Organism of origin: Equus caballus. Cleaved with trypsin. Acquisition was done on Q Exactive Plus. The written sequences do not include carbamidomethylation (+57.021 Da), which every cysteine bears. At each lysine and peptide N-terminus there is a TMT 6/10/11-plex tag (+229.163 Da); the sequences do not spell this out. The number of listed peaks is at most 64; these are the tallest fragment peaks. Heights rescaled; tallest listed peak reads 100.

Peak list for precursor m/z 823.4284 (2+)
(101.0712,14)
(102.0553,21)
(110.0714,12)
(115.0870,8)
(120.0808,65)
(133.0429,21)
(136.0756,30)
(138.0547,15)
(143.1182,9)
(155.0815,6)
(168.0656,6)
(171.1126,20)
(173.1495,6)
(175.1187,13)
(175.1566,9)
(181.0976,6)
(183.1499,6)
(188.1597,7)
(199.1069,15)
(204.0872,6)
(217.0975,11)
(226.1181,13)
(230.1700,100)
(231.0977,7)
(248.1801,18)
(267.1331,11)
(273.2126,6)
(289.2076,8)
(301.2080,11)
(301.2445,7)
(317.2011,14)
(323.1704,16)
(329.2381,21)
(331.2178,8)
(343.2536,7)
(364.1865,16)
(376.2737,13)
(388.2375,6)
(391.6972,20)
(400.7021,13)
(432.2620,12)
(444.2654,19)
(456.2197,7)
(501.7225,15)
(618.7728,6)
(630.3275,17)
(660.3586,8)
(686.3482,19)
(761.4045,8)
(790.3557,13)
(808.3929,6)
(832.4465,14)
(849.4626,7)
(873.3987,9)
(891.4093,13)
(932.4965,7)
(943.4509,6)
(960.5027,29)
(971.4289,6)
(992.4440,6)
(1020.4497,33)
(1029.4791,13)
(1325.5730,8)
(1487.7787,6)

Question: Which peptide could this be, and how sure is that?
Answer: TTPMTAQPPQPTF 99%

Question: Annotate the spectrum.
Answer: y2+ (267.13), y3+ (364.19), y6+ (686.35), b1+ (331.22), b2+ (432.26), b4+ (660.36), b5+ (761.40), b6+ (832.45), b7+ (960.50), QPP internal (323.17), imm(Q) (101.07), imm(F) (120.08), tag ion (230.17)

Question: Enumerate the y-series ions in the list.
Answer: y2, y3 and y6.

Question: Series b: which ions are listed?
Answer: b1, b2, b4, b5, b6 and b7.